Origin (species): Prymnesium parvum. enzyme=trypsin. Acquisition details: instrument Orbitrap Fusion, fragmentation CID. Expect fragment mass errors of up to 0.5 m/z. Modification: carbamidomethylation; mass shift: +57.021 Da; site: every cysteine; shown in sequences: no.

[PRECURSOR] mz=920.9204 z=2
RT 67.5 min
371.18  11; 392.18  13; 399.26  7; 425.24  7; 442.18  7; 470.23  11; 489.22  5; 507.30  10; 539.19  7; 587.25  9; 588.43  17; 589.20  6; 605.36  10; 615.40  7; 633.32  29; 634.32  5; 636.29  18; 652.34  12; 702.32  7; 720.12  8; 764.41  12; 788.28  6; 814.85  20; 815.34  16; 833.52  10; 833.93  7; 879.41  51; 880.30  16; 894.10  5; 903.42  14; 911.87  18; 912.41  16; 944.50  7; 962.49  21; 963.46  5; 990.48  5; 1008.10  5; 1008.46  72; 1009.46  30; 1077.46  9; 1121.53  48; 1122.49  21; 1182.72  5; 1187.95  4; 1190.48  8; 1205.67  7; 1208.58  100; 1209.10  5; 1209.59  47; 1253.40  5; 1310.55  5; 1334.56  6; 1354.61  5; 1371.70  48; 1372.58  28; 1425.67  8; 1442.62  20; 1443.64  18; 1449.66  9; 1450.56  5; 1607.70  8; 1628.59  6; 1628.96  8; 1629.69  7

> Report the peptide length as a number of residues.
Its length is 17 residues.

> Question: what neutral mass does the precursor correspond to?
(m/z − 1.00728) × 2 = 1839.826 Da.

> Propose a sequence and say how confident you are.
VLGEAYSLEDQEDSASK, probability 0.99

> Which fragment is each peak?
1208.58 [y11]; 1008.46 [y9]; 879.41 [y8]; 1121.53 [y10]; 1371.70 [y12]; 1009.46 [y9 13C]; 633.32 [b6]; 1372.58 [y12 13C]; 1122.49 [y10 13C]; 962.49 [b9]; 1442.62 [y13]; 814.85 [y15²⁺]; 1443.64 [y13 13C]; 911.87 [parent-H2O²⁺]; 636.29 [y6]; 880.30 [y8 13C]; 392.18 [y4]; 764.41 [y7]; 371.18 [a4]; 470.23 [b5]; 605.36 [a6]; 833.52 [b8]; 507.30 [y5]; 1449.66 [b13]; 1077.46 [b10]; 1425.67 [y13-NH3]; 1190.48 [y11-H2O]; 1607.70 [b15]; 702.32 [b7-H2O]; 399.26 [b4]; 944.50 [b9-H2O]; 1205.67 [b11]; 615.40 [b6-H2O]; 442.18 [a5]; 1628.59 [y15]; 1334.56 [b12]; 990.48 [y9-H2O]; 634.32 [b6 13C]; 963.46 [b9 13C]; 1450.56 [b13 13C]; 489.22 [y5-H2O]; 1354.61 [y12-NH3]

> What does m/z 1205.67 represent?
Identity of m/z 1205.67: b11 - the first 11 residues (VLGEAYSLEDQ), charge 1+.